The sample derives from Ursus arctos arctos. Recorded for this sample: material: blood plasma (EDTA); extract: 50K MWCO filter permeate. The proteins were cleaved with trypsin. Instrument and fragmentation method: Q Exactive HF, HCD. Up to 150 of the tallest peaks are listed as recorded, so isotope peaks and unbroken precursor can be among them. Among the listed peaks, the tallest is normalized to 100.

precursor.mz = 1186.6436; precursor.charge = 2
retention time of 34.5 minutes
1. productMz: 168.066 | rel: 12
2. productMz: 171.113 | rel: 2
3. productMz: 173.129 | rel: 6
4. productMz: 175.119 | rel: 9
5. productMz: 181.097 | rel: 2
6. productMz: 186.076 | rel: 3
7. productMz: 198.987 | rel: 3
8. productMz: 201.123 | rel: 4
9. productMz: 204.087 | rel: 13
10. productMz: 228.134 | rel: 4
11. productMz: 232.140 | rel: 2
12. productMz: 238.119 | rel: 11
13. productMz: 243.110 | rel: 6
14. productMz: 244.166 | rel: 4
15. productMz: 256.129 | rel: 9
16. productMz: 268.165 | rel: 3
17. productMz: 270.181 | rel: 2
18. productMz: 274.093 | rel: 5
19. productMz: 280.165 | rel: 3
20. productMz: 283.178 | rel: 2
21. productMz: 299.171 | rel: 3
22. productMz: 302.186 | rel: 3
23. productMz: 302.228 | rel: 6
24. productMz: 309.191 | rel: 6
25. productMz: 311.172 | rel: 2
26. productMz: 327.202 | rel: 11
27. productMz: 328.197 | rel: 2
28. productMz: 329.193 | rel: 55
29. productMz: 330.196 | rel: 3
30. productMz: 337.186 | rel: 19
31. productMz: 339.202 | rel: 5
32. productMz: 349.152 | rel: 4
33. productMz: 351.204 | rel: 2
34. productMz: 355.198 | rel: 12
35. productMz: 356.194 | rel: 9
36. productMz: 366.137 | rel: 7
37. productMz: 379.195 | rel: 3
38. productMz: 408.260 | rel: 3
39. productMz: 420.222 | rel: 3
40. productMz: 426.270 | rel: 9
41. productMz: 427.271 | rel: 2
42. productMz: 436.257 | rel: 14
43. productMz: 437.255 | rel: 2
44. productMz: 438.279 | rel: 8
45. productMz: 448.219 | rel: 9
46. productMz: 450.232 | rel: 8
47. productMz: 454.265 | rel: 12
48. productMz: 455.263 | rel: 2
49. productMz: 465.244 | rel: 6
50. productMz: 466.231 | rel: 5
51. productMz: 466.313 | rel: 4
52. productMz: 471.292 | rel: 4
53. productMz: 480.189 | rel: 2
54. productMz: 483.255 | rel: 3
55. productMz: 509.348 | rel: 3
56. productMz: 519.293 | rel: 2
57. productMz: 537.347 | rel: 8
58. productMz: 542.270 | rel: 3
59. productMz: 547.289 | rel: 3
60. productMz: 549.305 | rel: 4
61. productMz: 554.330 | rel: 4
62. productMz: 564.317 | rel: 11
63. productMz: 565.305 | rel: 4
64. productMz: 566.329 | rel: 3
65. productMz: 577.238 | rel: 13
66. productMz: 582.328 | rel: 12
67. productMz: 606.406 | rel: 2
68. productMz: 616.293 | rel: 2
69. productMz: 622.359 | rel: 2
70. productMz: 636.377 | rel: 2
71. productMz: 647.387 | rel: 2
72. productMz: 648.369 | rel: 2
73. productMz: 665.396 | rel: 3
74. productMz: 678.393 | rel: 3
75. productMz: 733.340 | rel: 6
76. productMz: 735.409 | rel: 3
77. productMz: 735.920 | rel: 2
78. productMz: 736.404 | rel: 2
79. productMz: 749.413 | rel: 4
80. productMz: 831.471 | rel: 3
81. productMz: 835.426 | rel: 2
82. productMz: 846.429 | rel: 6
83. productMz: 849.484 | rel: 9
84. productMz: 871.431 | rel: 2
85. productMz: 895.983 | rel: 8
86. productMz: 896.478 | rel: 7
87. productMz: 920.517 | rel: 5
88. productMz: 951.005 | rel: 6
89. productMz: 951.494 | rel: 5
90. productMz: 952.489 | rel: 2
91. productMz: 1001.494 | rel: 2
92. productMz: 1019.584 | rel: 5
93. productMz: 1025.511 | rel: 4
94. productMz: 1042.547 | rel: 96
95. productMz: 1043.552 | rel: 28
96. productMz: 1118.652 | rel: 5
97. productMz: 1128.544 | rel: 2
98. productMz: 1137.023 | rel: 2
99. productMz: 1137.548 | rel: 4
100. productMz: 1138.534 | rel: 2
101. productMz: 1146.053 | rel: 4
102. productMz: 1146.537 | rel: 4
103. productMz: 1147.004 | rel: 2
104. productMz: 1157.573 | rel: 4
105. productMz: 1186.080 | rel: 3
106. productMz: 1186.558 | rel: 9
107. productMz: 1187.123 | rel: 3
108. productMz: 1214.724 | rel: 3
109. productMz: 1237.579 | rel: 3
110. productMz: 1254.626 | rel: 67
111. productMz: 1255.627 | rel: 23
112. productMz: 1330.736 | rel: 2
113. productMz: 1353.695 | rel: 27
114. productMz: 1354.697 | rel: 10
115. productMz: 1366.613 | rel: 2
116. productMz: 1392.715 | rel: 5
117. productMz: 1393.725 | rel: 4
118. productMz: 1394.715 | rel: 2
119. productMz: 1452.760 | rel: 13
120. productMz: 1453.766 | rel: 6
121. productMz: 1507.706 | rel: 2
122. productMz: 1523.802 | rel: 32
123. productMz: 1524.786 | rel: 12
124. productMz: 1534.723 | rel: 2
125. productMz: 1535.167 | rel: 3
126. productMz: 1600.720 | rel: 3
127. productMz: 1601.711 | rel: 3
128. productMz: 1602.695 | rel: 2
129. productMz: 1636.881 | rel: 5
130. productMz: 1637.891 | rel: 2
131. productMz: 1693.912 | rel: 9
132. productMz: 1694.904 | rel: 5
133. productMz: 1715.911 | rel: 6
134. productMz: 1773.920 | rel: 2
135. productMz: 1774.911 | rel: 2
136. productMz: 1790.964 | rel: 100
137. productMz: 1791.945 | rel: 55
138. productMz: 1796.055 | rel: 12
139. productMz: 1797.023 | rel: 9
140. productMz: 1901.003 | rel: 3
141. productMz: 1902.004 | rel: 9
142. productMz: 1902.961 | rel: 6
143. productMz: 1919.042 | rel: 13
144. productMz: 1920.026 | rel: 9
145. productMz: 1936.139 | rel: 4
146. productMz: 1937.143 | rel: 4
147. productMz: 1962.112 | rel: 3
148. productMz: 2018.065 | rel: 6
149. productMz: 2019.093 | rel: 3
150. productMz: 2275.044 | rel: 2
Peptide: GPTVVQPGIAVVPDPVLRPC[Trioxidation]PGR [fairly confident, 90%]
Elemental formula: C104H174N30O31S
Mass error: +1.9 ppm
Backbone bonds with an ion: 19 of 22
Explained peaks:
171.113	internal GI
173.129	internal TV-28
175.119	y1
201.123	internal TV
228.134	a3
232.140	y2
238.119	b3-18
256.129	b3
268.165	internal PGI
270.181	internal AVV
327.202	a4
329.193	y3
330.196	y3+i
337.186	b4-18
339.202	internal PGIA
355.198	b4
426.270	a5
427.271	a5+i
436.257	b5-18
454.265	b5
466.313	internal PVLR
480.189	y4
554.330	a6
564.317	b6-18
565.305	b6-17
577.238	y5
582.328	b6
622.359	internal PTVVQP
678.393	internal PDPVLR
733.340	y6
831.471	b9-18
846.429	y7
849.484	b9
895.983	y17^2
896.478	y17^2+i
920.517	b10
951.005	y18-18^2
951.494	y18-17^2
1019.584	b11
1025.511	y9-17
1042.547	y9
1043.552	y9+i
1118.652	b12
1157.573	y10
1254.626	y11
1255.627	y11+i
1330.736	b14
1353.695	y12
1354.697	y12+i
1452.760	y13
1453.766	y13+i
1523.802	y14
1636.881	y15
1637.891	y15+i
1693.912	y16
1694.904	y16+i
1773.920	y17-17
1774.911	y17-17+i
1790.964	y17
1796.055	b18
1901.003	y18-18
1902.004	y18-17
1919.042	y18
2018.065	y19